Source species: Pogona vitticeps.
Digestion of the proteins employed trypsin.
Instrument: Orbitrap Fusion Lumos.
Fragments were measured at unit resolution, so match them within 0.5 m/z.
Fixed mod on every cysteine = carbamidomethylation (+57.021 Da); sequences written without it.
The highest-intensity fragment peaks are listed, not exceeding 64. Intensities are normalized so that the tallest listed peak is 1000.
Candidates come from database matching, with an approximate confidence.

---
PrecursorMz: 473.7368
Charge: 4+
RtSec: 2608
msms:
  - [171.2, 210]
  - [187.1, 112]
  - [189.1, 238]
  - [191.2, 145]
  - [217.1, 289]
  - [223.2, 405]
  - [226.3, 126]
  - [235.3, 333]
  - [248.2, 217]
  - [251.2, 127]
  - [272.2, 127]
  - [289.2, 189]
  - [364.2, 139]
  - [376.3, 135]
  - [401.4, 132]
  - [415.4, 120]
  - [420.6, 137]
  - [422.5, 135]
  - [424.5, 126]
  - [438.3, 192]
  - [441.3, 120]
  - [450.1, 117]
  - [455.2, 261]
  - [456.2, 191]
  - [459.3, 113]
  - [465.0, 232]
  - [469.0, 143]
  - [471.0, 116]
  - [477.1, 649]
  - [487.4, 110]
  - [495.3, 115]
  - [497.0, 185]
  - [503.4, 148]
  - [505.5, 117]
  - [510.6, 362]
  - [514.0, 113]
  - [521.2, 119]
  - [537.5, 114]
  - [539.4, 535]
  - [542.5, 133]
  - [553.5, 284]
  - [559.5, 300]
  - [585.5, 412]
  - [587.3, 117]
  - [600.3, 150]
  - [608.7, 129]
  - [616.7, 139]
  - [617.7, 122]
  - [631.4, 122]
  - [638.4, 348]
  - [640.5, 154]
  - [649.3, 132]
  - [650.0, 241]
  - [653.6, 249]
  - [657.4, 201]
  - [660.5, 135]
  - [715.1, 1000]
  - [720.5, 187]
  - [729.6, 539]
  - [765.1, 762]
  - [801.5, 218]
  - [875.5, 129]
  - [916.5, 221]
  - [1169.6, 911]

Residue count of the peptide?
16 residues in total.

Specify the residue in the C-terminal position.
That is lysine (K).

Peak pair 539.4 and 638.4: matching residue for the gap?
The gap comes to 99.0. The residue that fits is valine (V), residue mass 99.1.

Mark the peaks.
a2 189.1, b2 217.1, y2 248.2, b3 364.2, y3 376.3, y6(2+) 401.4, y13(3+) 510.6, y4 539.4, y10(2+) 585.5, y5 638.4, y11-H2O(2+) 640.5, y11(2+) 649.3, y12-H2O(2+) 720.5, y12(2+) 729.6, y13(2+) 765.1, y6 801.5, y7 916.5, y10 1169.6

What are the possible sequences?
TDFACKPGVDYVYKTK [almost certain]

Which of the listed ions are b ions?
b2 and b3.

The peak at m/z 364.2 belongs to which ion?
The ion at m/z 364.2 is b3, corresponding to the first 3 residues (TDF), charge 1+.

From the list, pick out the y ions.
y2, y3, y4, y5, y6, y7, y10, y11, y12 and y13.